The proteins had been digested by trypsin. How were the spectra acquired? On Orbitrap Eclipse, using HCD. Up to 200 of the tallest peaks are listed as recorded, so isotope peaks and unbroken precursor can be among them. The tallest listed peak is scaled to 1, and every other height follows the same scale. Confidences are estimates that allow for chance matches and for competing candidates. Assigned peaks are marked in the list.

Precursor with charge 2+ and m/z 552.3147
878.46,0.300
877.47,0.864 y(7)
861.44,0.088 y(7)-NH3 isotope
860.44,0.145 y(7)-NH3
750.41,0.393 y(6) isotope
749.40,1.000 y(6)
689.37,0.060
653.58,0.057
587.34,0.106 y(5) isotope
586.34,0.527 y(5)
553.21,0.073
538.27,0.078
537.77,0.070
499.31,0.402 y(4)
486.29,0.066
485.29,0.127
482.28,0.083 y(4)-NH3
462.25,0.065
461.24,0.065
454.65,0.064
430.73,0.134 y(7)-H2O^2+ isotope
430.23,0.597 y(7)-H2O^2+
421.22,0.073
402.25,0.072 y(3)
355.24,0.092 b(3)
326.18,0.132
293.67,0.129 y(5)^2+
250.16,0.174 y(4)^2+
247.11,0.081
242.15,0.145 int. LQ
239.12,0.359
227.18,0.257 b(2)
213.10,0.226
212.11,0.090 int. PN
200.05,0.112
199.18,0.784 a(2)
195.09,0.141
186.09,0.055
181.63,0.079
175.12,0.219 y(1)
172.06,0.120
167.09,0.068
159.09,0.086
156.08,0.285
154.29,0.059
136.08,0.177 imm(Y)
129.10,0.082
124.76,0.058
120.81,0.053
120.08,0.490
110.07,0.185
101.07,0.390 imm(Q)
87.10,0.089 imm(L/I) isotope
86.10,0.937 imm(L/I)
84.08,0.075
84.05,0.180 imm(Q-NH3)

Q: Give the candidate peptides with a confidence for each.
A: LLQYSPNLR (confidence 99%)

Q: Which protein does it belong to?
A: Shaggy-related protein kinase epsilon (ASK5, Q8VZD5), residues 338 to 346; number of other genes with the same peptide: 10.

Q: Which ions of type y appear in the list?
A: y1, y3, y4, y5, y6 and y7.